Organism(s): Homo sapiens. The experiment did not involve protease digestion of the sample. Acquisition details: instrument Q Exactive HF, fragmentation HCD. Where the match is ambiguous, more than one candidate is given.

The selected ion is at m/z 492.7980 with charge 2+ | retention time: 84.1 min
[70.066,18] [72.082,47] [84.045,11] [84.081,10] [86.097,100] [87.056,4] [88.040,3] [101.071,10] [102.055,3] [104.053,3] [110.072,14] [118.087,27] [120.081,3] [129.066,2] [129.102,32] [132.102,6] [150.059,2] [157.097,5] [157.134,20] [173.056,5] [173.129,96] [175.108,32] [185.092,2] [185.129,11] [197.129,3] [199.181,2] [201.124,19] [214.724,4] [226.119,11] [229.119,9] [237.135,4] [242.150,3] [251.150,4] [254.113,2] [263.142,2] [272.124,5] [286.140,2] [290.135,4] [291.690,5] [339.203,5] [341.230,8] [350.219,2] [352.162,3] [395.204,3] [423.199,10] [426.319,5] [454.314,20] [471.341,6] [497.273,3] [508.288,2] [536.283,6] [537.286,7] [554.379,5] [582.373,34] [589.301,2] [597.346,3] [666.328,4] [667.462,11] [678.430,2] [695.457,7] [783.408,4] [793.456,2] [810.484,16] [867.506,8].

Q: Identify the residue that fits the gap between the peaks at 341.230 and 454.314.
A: The residue mass of leucine or isoleucine (L/I) is 113.084, which matches the gap of 113.084.

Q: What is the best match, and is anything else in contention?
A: RLALQLDGV [very strong, 99%]

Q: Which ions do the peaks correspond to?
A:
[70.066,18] [?] [72.082,47] [imm V] [84.045,11] [imm Q-17] [84.081,10] [?] [86.097,100] [imm L/I] [87.056,4] [?] [88.040,3] [imm D] [101.071,10] [imm Q] [102.055,3] [?] [104.053,3] [?] [110.072,14] [?] [118.087,27] [y1] [120.081,3] [?] [129.066,2] [?] [129.102,32] [?] [132.102,6] [?] [150.059,2] [?] [157.097,5] [y2-18] [157.134,20] [LA-28 internal] [173.056,5] [DG internal] [173.129,96] [?] [175.108,32] [y2] [185.092,2] [?] [185.129,11] [LA internal] [197.129,3] [?] [199.181,2] [?] [201.124,19] [LD-28 internal] [214.724,4] [?] [226.119,11] [?] [229.119,9] [LD internal] [237.135,4] [?] [242.150,3] [LQ internal] [251.150,4] [?] [254.113,2] [?] [263.142,2] [?] [272.124,5] [y3-18] [286.140,2] [LDG internal] [290.135,4] [y3] [291.690,5] [b5^2] [339.203,5] [?] [341.230,8] [b3] [350.219,2] [?] [352.162,3] [?] [395.204,3] [?] [423.199,10] [?] [426.319,5] [a4] [454.314,20] [b4] [471.341,6] [?] [497.273,3] [?] [508.288,2] [?] [536.283,6] [?] [537.286,7] [?] [554.379,5] [a5] [582.373,34] [b5] [589.301,2] [?] [597.346,3] [?] [666.328,4] [?] [667.462,11] [a6] [678.430,2] [b6-17] [695.457,7] [b6] [783.408,4] [?] [793.456,2] [b7-17] [810.484,16] [b7] [867.506,8] [b8].

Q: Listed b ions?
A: b3, b4, b5, b6, b7 and b8.

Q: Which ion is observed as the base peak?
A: m/z 86.097 is due to imm L/I, that is, the immonium ion of leucine or isoleucine.

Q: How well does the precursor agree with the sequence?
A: By calculation the m/z is 492.7955, which means an error of +5.1 ppm.

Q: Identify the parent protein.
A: Mediator of RNA polymerase II transcription subunit 12 (MED12, Q93074), residues 304 to 312.